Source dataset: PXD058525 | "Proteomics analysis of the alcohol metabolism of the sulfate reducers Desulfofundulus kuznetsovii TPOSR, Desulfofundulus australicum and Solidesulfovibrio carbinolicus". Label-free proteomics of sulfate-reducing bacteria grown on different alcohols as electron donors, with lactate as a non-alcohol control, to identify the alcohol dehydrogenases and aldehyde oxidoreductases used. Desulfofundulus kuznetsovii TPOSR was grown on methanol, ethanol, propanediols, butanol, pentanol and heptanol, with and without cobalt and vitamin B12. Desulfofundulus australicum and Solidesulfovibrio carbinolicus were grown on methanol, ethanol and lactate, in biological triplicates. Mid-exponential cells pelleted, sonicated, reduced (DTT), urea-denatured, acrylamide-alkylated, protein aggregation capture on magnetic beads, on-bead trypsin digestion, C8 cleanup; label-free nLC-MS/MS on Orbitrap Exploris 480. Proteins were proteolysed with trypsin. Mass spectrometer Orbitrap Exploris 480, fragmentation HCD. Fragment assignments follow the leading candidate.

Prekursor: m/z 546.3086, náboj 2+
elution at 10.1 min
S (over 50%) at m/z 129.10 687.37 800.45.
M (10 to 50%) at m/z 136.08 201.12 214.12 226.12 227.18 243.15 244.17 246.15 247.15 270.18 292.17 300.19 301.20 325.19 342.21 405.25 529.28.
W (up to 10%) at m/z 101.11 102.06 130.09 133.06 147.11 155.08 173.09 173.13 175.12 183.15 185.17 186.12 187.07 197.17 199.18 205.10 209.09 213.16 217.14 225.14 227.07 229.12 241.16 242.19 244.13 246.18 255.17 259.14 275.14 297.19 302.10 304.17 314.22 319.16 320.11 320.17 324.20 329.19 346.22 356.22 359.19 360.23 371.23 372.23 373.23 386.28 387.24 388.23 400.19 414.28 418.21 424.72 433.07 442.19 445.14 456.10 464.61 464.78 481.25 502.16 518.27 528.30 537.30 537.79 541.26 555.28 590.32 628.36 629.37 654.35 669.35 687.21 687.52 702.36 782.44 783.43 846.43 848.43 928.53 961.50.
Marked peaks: 101.11 K immonium; 102.06 E immonium; 129.10 y1-H2O; 130.09 y1-NH3; 136.08 Y immonium; 147.11 y1; 243.15 b4-NH3++; 246.18 y2; 275.14 b2-NH3; 292.17 b2; 387.24 b3-H2O; 405.25 b3; 442.19 int(PTNE); 464.78 y8++; 537.30 prec-H2O++; 537.79 prec-NH3++; 541.26 int(PTNEV); 590.32 y5; 669.35 y6-H2O; 687.37 y6; 782.44 y7-H2O; 783.43 y7-NH3; 800.45 y7
Candidates:
* YKLPTNEVK, 0.99
Modifications: none
Mass error: +0.4 ppm
Backbone bonds with an ion: 6 of 8